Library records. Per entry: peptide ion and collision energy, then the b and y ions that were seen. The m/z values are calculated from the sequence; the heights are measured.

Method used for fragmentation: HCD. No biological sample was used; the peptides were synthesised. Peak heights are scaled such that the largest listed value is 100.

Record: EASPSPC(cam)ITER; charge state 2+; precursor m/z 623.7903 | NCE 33
(1046.4935 14) = y9
(959.4615 65) = y8
(862.4088 31) = y7
(775.3767 100) = y6
(678.3239 14) = y5
(523.7504 8) = y9++
(518.2933 12) = y4
(480.2344 23) = y8++
(431.7080 11) = y7++
(405.2092 13) = y3
(388.1920 61) = y6++
(304.1616 2) = y2
(288.1190 4) = b3
(201.0870 11) = b2
(175.1190 8) = y1

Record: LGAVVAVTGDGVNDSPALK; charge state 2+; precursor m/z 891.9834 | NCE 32
(1541.8170 2) = y16
(1442.7485 30) = y15
(1343.6802 64) = y14
(1272.6431 45) = y13
(1173.5746 100) = y12
(1072.5270 60) = y11
(1015.5055 16) = y10
(900.4785 45) = y9
(883.4883 7) = b10
(843.4570 5) = y8
(744.3887 22) = y7
(711.4399 3) = b8
(630.3457 8) = y6
(610.3923 7) = b7
(515.3188 46) = y5
(511.3239 41) = b6
(440.2867 24) = b5
(428.2867 60) = y4
(341.2183 67) = b4
(331.2340 3) = y3
(260.1969 11) = y2
(242.1499 70) = b3
(171.1128 26) = b2
(147.1128 10) = y1

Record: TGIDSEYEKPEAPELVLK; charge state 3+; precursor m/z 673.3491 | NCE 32
(1252.7147 8) = y11
(1123.6721 15) = y10
(995.5771 100) = y9
(958.9962 17) = y17++
(930.4855 19) = y16++
(898.5244 4) = y8
(873.9434 85) = y15++
(816.4300 40) = y14++
(772.9139 9) = y13++
(769.4818 10) = y7
(708.3926 19) = y12++
(698.4447 19) = y6
(626.8610 4) = y11++
(562.3397 18) = y10++
(498.2922 14) = y9++
(474.2195 5) = b5
(472.3493 8) = y4
(387.1874 12) = b4
(359.2653 6) = y3
(349.7260 6) = y6++
(272.1605 14) = b3
(260.1969 28) = y2
(159.0764 32) = b2
(147.1128 25) = y1

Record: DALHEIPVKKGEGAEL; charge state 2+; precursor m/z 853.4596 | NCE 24
(1269.7048 14) = y12
(1140.6624 24) = y11
(1027.5782 100) = y10
(831.4570 22) = y8
(795.9461 27) = y15++
(787.9123 91) = b15++
(760.4276 14) = y14++
(723.3910 50) = b14++
(703.8856 59) = y13++
(703.3621 20) = y7
(687.8724 11) = b13++
(679.3409 96) = b6
(659.3617 17) = b12++
(575.2672 13) = y6
(566.2569 72) = b5
(437.2143 37) = b4

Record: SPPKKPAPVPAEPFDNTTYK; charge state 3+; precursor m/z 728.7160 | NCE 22
(1282.5950 30) = y11
(1199.6783 6) = b12
(1185.5422 4) = y10
(1114.5051 7) = y9
(1070.6357 2) = b11
(1000.5280 19) = y18++
(985.4625 39) = y8
(902.5458 46) = b9
(779.9169 4) = b15++
(741.3414 2) = y6
(706.4246 4) = b7
(648.8691 3) = b13++
(641.8011 100) = y11++
(626.3144 5) = y5
(600.3428 48) = b12++
(557.7562 3) = y9++
(538.3348 2) = b5
(535.8215 10) = b11++
(500.3029 7) = b10++
(493.2349 25) = y8++
(451.7766 35) = b9++
(410.2398 2) = b4
(402.2423 2) = b8++
(185.0921 24) = b2
(147.1128 3) = y1